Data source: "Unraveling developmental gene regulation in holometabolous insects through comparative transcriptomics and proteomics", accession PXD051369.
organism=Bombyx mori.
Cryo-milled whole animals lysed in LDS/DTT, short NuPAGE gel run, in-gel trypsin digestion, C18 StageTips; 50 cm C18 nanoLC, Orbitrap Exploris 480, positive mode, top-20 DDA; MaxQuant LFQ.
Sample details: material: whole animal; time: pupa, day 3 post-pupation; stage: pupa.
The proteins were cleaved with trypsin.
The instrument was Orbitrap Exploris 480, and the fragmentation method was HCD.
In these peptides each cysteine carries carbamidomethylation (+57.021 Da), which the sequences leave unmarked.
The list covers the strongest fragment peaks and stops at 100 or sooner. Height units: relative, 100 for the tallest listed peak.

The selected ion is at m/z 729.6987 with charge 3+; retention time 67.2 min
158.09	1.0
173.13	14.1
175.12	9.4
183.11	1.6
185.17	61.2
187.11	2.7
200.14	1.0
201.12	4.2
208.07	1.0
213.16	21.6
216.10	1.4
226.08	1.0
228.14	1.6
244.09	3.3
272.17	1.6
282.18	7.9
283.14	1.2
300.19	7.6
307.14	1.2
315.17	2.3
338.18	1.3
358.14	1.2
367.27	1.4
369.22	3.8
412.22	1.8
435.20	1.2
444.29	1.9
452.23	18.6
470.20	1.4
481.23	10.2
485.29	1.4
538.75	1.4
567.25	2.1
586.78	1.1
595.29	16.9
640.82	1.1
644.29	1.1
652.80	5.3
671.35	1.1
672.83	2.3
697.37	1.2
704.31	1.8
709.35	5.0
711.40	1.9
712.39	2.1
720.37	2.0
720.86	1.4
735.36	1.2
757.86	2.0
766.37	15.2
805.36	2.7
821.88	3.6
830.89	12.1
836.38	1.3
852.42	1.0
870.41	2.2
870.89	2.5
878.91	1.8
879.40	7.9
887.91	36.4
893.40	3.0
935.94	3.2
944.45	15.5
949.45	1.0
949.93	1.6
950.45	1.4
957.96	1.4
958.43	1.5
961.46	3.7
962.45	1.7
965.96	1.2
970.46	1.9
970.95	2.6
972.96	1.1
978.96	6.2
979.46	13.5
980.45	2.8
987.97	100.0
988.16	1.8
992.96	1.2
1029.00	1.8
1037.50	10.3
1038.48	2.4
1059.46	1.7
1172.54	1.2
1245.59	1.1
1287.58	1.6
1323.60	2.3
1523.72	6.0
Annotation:
- 158.09: y(1)-17
- 173.13: int SL-28
- 175.12: y(1)
- 183.11: int SL-18
- 185.17: a(2)
- 187.11: int VS
- 200.14: int LN-28
- 201.12: int SL
- 213.16: b(2)
- 216.10: int NE-28
- 226.08: int NE-18
- 228.14: int LN
- 244.09: int NE
- 282.18: b(3)-18
- 300.19: b(3)
- 315.17: int SLN
- 338.18: y(2)
- 358.14: int NEN
- 435.20: y(3)-17
- 452.23: y(3)
- 481.23: y(7)^2+
- 538.75: y(8)^2+
- 567.25: y(4)
- 586.78: y(9)-17^2+
- 595.29: y(9)^2+
- 644.29: y(10)-17^2+
- 652.80: y(10)^2+
- 704.31: y(5)
- 709.35: y(11)^2+
- 757.86: y(12)-17^2+
- 766.37: y(12)^2+
- 805.36: y(6)
- 821.88: y(13)-18^2+
- 830.89: y(13)^2+
- 878.91: y(14)-18^2+
- 879.40: y(14)-17^2+
- 887.91: y(14)^2+
- 935.94: y(15)-17^2+
- 944.45: y(15)^2+
- 961.46: y(7)
- 978.96: y(16)-18^2+
- 979.46: y(16)-17^2+
- 987.97: y(16)^2+
- 1037.50: y(17)^2+
- 1059.46: y(8)-17
- 1287.58: y(10)-17
Likeliest peptide: LVSLNENLDIDRTHDNYR (prob. 99%)
Calculated monoisotopic mass: 2186.0716 Da
Mass error: +1.2 ppm
Matched intensity: 85%
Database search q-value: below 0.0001